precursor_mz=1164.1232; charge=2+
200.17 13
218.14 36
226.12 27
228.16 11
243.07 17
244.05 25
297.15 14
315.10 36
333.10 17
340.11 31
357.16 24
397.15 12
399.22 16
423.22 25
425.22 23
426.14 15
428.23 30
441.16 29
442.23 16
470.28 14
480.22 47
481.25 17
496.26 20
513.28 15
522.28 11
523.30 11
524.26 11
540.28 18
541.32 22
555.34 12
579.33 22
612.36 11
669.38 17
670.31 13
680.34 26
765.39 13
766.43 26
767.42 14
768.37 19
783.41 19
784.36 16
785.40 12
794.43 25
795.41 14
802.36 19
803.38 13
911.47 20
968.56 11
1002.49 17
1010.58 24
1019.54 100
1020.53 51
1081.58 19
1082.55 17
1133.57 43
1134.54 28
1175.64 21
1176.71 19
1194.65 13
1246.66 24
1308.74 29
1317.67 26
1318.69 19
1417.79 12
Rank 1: LIGDAAKNQVALNPQNTVFDAK
Confidence: secure
Alternative assignments: none
Modified residues: none; Monoisotopic mass: 2326.2281 Da; Protein match: Heat shock 70 kDa protein 1A (HSPA1A, P0DMV8); Location: 50-71; Taxon: Homo sapiens; Order not shown by the fragments: L1-D4, P14-Q15, A21-K22
Peak annotations: 1019.54 y9, 1020.53 y9 iso1, 480.22 y4, 1133.57 y10, 218.14 y2, 1308.74 b13, 1134.54 y10 iso1, 680.34 y6, 766.43 b8-NH3, 1317.67 y12, 794.43 y7, 1246.66 y11, 1010.58 b10, 579.33 y5, 541.32 b6, 911.47 b9, 1318.69 y12 iso1, 1081.58 b11, 783.41 b8, 333.10 y3, 481.25 y4 iso1, 1002.49 y9-NH3, 669.38 b7, 399.22 b4, 513.28 a6, 795.41 y7 iso1, 767.42 b8-NH3 iso1, 470.28 b5, 765.39 b8-H2O, 1194.65 b12, 200.17 y2-H2O, 523.30 b6-H2O

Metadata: The sample analysed here came from Homo sapiens. The sample: strain: HEK293A; material: cells; genotype: co-transfected NTD-RRP1B and CTD-PP1g split TurboID; treatment: biotin labeling; time: 4 h biotin labeling; extract: streptavidin affinity purification, on-bead digestion. The proteins were cleaved with trypsin. Mass spectrometer: LTQ Orbitrap. Fragmentation method: HCD. Fragment tolerance: 0.5 m/z.